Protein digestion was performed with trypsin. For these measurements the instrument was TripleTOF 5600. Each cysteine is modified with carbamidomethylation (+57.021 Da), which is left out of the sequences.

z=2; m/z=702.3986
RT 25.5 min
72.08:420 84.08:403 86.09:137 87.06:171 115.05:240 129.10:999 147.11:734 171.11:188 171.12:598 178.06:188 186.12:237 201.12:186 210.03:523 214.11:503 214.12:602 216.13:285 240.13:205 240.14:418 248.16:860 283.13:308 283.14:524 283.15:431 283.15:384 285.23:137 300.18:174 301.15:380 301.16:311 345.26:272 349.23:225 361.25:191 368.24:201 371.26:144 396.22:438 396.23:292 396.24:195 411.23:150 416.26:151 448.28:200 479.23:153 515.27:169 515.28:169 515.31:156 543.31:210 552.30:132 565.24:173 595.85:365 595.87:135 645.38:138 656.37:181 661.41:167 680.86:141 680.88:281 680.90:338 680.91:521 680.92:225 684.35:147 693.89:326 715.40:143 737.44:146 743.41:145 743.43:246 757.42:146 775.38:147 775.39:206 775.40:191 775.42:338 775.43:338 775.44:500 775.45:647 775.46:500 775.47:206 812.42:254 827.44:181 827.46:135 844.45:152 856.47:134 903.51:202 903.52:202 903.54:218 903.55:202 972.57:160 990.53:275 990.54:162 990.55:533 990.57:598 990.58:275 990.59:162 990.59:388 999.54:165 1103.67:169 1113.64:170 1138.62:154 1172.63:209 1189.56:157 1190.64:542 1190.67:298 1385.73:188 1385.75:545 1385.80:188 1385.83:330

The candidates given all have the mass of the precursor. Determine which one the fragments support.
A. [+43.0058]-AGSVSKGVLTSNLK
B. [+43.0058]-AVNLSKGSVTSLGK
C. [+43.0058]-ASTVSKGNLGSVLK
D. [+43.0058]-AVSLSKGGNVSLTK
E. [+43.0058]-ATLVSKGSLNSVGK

D, sequence [+43.0058]-AVSLSKGGNVSLTK. The number of matched b and y ions is 4 for A, 6 for B, 3 for C, 13 for D and 4 for E.

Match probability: 90%
Peak labels: 129.10 -> y1-H2O, 248.16 -> y2, 147.11 -> y1, 214.12 -> b2, 990.57 -> y10, 283.14 -> b3-H2O, 72.08 -> Imm-V, 84.08 -> Imm-K-NH3, 301.15 -> b3, 775.43 -> y8, 693.89 -> prec-NH3^2, 1190.67 -> y12, 396.23 -> b4-H2O, 115.05 -> b1, 186.12 -> a2, 543.31 -> y11-H2O^2, 903.52 -> y9, 448.28 -> y4, 361.25 -> y3, 87.06 -> a1, 1138.62 -> b12-H2O, 757.42 -> y8-H2O, 743.41 -> b8, 645.38 -> y13^2